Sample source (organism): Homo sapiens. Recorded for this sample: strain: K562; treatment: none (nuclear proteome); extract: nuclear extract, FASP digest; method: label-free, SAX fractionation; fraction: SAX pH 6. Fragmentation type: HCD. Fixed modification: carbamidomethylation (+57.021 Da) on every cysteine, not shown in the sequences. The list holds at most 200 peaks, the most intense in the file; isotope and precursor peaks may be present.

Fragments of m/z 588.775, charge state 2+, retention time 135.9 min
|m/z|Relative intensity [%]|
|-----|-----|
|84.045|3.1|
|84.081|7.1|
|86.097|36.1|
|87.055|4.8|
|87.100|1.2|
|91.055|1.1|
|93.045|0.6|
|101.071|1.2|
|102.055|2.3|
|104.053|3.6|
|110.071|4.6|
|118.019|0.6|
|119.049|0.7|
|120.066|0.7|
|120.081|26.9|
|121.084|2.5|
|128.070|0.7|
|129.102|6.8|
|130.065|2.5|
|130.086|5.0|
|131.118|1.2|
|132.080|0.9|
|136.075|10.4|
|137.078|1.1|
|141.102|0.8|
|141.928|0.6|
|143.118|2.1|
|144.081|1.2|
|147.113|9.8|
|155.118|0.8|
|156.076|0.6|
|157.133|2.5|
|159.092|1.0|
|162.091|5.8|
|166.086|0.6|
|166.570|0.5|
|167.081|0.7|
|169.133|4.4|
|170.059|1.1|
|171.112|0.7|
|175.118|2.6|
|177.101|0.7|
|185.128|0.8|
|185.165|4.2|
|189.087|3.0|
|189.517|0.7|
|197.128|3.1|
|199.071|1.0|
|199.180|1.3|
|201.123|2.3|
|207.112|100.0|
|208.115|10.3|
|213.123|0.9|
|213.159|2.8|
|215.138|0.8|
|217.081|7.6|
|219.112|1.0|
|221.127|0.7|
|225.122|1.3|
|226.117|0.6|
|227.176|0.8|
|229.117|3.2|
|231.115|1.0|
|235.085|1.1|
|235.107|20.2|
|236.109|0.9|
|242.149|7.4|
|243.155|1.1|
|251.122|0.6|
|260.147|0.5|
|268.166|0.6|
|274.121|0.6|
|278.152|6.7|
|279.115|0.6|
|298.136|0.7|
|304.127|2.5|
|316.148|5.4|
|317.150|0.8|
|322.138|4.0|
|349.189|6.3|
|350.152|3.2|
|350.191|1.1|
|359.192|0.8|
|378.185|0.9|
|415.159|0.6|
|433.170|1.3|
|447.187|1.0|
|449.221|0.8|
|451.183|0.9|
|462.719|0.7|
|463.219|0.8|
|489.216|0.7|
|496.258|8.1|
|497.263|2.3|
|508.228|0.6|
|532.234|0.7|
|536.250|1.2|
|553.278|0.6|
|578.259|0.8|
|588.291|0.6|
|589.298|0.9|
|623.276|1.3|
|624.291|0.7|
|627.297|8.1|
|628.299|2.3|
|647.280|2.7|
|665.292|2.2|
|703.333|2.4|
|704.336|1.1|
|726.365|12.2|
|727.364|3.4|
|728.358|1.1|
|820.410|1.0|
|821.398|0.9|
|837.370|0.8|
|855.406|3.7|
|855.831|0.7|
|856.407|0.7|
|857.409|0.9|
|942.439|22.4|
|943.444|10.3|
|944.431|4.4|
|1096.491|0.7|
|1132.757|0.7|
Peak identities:
* 147.113 = y1
* 278.152 = y2
* 349.189 = y3
* 496.258 = y4
* 627.297 = y5
* 726.365 = y6
* 855.406 = y7
* 942.439 = y8
* 235.107 = b2
* 322.138 = b3
* 451.183 = b4
* 129.102 = y1-H2O
* 130.086 = y1-NH3
* 462.719 = y8-H2O 2+
* 536.250 = y9-H2O 2+
* 304.127 = b3-H2O
* 433.170 = b4-H2O
* 532.234 = b5-H2O
* 207.112 = a2
* 189.087 = SE-CO internal
* 199.071 = SE-H2O internal
* 201.123 = EV-CO internal
* 217.081 = SE internal
* 219.112 = FA internal
* 229.117 = EV internal
* 231.115 = VM internal
* 251.122 = MF-CO internal
* 279.115 = MF internal
* 298.136 = SEV-H2O internal
* 316.148 = SEV internal
* 350.152 = MFA internal
* 378.185 = VMF internal
* 447.187 = SEVM internal
* 449.221 = VMFA internal
* 463.219 = FSEV internal
* 84.045 = imm E-H2O
* 84.081 = imm K-NH3
* 102.055 = imm E
* 104.053 = imm M
* 120.081 = imm F
* 121.084 = imm F isotope
* 208.115 = a2 isotope
* 236.109 = b2 isotope
* 317.150 = SEV internal isotope
* 350.191 = y3 isotope
* 497.263 = y4 isotope
* 628.299 = y5 isotope
* 727.364 = y6 isotope
* 856.407 = y7 isotope
* 943.444 = y8 isotope
Rank 1: SFSEVMFAMK
Conf.: 0.99
Matched intensity: 69%
Bonds covered: 8 of 9
From protein: Small subunit processome component 20 homolog (UTP20, O75691)
Position in protein: 404-413
Taxon: Homo sapiens
Observed mass: 1175.535 Da
Order taken from the database: S1-F2